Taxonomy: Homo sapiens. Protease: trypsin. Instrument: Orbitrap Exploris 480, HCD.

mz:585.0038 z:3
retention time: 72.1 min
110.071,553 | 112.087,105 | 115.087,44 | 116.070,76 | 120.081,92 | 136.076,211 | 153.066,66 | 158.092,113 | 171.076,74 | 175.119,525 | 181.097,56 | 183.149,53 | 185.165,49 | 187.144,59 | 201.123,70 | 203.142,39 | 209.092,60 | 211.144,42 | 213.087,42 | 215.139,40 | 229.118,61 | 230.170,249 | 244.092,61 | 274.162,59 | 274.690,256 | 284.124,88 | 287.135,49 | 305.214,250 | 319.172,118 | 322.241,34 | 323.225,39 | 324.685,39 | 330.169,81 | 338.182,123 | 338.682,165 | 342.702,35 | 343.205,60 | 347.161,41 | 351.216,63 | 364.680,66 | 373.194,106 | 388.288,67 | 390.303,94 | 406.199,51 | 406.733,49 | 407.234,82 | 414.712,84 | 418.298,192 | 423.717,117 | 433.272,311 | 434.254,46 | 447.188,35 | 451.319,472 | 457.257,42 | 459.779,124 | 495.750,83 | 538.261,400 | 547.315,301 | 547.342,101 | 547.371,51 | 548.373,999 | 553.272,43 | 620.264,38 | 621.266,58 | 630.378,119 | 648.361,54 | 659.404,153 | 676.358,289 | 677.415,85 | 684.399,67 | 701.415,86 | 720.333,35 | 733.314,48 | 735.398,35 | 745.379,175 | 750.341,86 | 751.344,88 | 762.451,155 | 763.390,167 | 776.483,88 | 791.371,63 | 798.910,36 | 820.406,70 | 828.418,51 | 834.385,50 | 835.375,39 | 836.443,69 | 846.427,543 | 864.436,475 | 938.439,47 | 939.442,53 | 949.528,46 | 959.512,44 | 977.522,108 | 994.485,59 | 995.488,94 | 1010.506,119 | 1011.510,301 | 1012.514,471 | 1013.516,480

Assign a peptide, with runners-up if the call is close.
[TMTpro]-QNESTIVEPK[TMTpro], confident

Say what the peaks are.
548.373 [y2] | 846.427 [b5-H2O] | 864.436 [b5] | 451.319 [y1] | 433.272 [b1] | 547.315 [b2] | 676.358 [b3] | 274.690 [y2++] | 305.214 [intact tag] | 745.379 [b4-H2O] | 763.390 [b4] | 659.404 [y3-H2O] | 977.522 [b6] | 776.483 [y4] | 677.415 [y3] | 836.443 [a5] | 648.361 [a3] | 949.528 [a6] | 959.512 [b6-H2O] | 735.398 [a4]

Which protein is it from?
Nipped-B-like protein (NIPBL, Q6KC79), residues 663 to 672.

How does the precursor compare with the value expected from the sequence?
By calculation the m/z is 585.0044, which means an error of -1.1 ppm.